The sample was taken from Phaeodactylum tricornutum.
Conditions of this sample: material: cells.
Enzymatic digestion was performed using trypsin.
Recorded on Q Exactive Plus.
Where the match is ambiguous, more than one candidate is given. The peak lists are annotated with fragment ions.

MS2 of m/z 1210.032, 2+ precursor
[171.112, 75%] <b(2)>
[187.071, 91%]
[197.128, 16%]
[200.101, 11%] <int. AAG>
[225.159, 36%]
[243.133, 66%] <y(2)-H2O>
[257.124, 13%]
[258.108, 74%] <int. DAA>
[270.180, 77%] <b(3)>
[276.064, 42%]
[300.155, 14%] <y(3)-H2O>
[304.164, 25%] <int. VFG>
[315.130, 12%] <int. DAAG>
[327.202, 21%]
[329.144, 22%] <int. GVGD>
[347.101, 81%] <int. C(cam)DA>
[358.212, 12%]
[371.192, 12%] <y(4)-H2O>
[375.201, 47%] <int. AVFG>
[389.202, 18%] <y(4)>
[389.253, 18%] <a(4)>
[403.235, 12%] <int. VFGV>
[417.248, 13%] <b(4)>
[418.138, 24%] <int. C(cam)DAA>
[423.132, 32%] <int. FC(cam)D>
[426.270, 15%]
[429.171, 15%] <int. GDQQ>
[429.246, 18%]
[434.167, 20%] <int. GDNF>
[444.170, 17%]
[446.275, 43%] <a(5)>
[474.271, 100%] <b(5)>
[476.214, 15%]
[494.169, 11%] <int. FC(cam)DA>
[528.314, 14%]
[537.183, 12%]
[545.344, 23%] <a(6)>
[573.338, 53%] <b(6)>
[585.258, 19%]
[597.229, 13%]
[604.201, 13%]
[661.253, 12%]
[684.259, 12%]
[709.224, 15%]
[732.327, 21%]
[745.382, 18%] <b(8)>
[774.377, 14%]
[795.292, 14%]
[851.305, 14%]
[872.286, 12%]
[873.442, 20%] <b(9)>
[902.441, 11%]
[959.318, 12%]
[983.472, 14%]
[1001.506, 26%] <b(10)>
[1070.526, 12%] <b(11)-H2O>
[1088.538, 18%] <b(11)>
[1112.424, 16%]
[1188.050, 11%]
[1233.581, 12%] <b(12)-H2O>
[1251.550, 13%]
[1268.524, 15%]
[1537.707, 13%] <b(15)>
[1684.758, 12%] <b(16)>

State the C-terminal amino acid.
Leucine or isoleucine (L/I)

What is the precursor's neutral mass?
2418.049 Da; that is (m/z − 1.00728) times 2.

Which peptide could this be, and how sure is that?
#1 VAVFGVGDQQSYGDNFC(cam)DAAGEL (99%)